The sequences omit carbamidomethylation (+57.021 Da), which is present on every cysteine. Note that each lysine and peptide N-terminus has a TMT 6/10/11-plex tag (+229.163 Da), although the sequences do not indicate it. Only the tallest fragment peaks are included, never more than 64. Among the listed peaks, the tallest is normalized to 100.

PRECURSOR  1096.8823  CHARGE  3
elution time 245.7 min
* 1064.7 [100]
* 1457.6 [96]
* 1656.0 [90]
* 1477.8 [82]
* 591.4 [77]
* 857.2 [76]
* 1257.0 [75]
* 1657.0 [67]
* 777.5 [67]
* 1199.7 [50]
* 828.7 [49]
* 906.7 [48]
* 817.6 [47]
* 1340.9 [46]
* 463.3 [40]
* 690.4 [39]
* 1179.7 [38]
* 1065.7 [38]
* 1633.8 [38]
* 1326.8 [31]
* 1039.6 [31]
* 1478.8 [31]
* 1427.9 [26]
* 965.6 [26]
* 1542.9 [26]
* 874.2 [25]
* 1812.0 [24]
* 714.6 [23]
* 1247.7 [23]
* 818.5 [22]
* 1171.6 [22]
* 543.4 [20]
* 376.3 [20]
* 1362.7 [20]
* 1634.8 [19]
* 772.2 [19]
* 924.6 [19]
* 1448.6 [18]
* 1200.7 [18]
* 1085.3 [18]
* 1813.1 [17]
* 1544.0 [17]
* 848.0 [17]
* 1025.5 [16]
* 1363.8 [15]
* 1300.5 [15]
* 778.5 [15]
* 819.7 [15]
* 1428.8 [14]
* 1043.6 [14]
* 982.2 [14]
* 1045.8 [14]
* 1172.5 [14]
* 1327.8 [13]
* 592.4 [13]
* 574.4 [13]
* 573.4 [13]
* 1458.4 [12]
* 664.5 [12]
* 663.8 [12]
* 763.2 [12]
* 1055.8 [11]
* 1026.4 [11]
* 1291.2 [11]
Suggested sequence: SILSSTFVDFTDIGVDYCDFSVQSK
Match confidence: very strong, 99%
Modified residues: only the fixed ones
Mass error: -1.9 ppm
Matched intensity: 91%
Taxon: Rattus norvegicus
Neutral mass: 3287.625 Da
Specificity: one end was not made by the enzyme
Fragment ions: y1 376.3, y2 463.3, y3 591.4, y4 690.4, y5 777.5, y6 924.6, y7 1039.6, y8 1199.7, y9 1362.7, y10 1477.8, y12 1633.8, y12 2+ 817.6, y13 2+ 874.2, y15 2+ 982.2, y16 2+ 1055.8, b3 543.4, b7 965.6, b8 1064.7, b9 1179.7, b10 1326.8, b11 1427.9, b11 2+ 714.6, b12 1542.9, b12 2+ 772.2, b13 1656.0, b13 2+ 828.7, b14 2+ 857.2, b15 1812.0, b15 2+ 906.7, b17 2+ 1045.8, b20 2+ 1257.0, b21 2+ 1300.5, b24 2+ 1457.6, y3-H2O 573.4, y3-NH3 574.4, b12-H2O 2+ 763.2, b14-H2O 2+ 848.0, b20-H2O 2+ 1247.7, b21-H2O 2+ 1291.2, b22-H2O 2+ 1340.9, y3 isotope 592.4, y5 isotope 778.5, b8 isotope 1065.7, y8 isotope 1200.7, b10 isotope 1327.8, y9 isotope 1363.8, b11 isotope 1428.8, y10 isotope 1478.8, b12 isotope 1544.0, y12 isotope 1634.8, b13 isotope 1657.0, b15 isotope 1813.1

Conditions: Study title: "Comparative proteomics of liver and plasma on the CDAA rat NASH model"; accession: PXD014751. This sample is of Rattus norvegicus origin. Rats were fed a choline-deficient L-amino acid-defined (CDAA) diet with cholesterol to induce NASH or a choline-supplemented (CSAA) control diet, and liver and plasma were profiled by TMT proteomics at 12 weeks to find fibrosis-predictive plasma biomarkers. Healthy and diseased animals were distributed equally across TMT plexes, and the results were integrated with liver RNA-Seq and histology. Sample details: strain: Han Wistar (RjHan:WI); time: 12 weeks on diet; diet: CDAA and CSAA animals mixed in one TMT plex. Proteolysis was carried out with trypsin. MS instrument: Orbitrap Fusion Lumos | fragmentation: CID. MS2 resolution: low (0.5 m/z tolerance).